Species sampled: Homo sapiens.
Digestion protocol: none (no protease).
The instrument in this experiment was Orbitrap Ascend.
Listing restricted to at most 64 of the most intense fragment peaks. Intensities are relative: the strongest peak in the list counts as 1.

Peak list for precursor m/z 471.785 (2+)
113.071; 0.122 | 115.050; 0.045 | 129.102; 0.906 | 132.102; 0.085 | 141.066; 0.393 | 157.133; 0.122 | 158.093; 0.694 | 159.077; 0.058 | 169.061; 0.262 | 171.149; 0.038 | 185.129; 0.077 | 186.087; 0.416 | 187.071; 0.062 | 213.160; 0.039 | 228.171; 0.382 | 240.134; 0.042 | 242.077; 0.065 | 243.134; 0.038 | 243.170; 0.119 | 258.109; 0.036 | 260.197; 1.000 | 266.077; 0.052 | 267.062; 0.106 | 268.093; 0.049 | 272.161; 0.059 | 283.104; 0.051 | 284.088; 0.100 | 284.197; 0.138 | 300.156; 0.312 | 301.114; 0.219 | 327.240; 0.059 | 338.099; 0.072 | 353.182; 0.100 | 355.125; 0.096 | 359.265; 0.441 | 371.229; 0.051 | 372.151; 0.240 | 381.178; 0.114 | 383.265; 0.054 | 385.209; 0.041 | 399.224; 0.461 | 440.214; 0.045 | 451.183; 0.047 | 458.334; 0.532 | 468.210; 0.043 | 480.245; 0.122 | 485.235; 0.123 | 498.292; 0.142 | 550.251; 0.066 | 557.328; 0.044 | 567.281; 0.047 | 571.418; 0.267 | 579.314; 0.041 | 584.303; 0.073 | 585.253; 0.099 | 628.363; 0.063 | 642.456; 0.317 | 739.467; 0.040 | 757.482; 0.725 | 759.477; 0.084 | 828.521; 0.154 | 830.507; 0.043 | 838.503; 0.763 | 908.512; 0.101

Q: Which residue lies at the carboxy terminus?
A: Leucine or isoleucine (L/I).

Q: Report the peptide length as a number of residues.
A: Number of residues: 9.

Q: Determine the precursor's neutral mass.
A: The value is 941.555 Da, the product of (m/z − 1.00728) and 2.

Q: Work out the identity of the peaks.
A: y1 132.102 | int AI-CO 157.133 | a2 158.093 | int AD-CO 159.077 | b2-NH3 169.061 | int AI 185.129 | b2 186.087 | int AD 187.071 | int IV 213.160 | int VK 228.171 | y2-NH3 243.170 | int ADA 258.109 | y2 260.197 | b3-H2O 283.104 | b3-NH3 284.088 | int AIV 284.197 | int DAI 300.156 | b3 301.114 | int VVK 327.240 | b4-NH3 355.125 | y3 359.265 | b4 372.151 | int AIVV 383.265 | int DAIV 399.224 | y4 458.334 | b5-NH3 468.210 | b5 485.235 | b6-NH3 567.281 | y5 571.418 | b6 584.303 | y6 642.456 | y7-H2O 739.467 | y7 757.482 | y8 828.521

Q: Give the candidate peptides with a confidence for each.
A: {"NADAIVVKL": "99%"}